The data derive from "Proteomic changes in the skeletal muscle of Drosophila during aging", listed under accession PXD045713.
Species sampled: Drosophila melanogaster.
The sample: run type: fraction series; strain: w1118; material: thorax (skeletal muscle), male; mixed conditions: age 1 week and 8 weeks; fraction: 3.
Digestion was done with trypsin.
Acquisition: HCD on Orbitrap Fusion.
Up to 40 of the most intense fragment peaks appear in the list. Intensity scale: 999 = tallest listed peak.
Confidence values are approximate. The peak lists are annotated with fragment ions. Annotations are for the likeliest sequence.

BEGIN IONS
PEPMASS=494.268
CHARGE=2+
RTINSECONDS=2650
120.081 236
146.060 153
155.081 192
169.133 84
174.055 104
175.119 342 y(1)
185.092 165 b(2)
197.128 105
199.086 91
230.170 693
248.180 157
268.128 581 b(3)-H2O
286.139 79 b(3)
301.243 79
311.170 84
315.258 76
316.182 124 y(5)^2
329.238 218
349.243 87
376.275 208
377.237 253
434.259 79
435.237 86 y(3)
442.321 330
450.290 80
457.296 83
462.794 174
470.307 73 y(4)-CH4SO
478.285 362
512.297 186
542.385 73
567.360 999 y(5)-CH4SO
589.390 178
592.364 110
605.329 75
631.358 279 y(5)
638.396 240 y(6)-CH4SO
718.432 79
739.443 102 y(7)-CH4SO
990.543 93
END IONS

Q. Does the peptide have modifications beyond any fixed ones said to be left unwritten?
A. Yes (acetylation on the N-terminus and oxidation on M8).

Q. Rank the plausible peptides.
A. (+42.01)-AATAPVIM(+15.99)R (near certain, 99%)

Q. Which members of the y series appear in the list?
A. y1, y3 and y5.

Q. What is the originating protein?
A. 3'(2'),5'-bisphosphate nucleotidase 1 (Dmel\CG7789, Q9VAG9), residues 2 to 10.

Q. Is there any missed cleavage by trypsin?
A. Missed sites: 0.